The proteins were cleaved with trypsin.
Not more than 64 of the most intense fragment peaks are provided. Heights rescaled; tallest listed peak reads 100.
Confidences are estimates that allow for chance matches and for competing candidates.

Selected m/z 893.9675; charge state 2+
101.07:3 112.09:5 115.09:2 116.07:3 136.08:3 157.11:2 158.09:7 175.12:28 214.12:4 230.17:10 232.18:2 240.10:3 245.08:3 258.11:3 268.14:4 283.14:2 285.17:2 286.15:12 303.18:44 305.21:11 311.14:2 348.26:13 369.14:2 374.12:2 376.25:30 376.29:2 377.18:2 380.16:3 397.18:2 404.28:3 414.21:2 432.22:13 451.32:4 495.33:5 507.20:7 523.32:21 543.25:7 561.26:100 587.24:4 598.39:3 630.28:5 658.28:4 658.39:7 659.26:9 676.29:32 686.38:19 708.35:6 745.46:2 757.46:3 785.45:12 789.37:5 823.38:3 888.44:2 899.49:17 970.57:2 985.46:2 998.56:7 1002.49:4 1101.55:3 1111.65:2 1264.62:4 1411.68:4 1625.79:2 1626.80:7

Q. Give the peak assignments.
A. [(175.12, "y1 +R"), (303.18, "y2 +Q"), (432.22, "y3 +E"), (561.26, "y4 +E"), (676.29, "y5 +N[+0.9840]"), (789.37, "y6 +L"), (888.44, "y7 +V"), (1002.49, "y8 +N"), (1101.55, "y9 +V"), (1264.62, "y10 +Y"), (1411.68, "y11 +F"), (376.25, "b1 +[+304.2071]-A"), (523.32, "b2 +F"), (686.38, "b3 +Y"), (785.45, "b4 +V"), (899.49, "b5 +N"), (998.56, "b6 +V"), (1111.65, "b7 +L"), (157.11, "y1-H2O"), (158.09, "y1-NH3"), (285.17, "y2-H2O"), (286.15, "y2-NH3"), (414.21, "y3-H2O"), (543.25, "y4-H2O"), (658.28, "y5-H2O"), (659.26, "y5-NH3"), (985.46, "y8-NH3"), (348.26, "a1"), (495.33, "a2"), (658.39, "a3"), (757.46, "a4"), (970.57, "a6"), (214.12, "int VN"), (240.10, "int EQ-H2O"), (245.08, "int N[+0.9840]E"), (258.11, "int EQ"), (283.14, "int FY-CO"), (311.14, "int FY"), (374.12, "int N[+0.9840]EE"), (377.18, "int YVN"), (101.07, "Q immonium"), (112.09, "R-NH3 immonium"), (136.08, "Y immonium"), (305.21, "cleaved tag")]

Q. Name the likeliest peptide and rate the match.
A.
1. [+304.2071]-AFYVNVLN[+0.9840]EEQR 99%

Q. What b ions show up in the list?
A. b1, b2, b3, b4, b5, b6 and b7.

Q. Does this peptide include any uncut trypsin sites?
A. No, none.

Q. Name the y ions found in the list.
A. y1, y2, y3, y4, y5, y6, y7, y8, y9, y10 and y11.

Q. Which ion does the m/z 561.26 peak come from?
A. m/z: 561.26 | Ion: y4 | Description: the last 4 residues (EEQR), charge 1+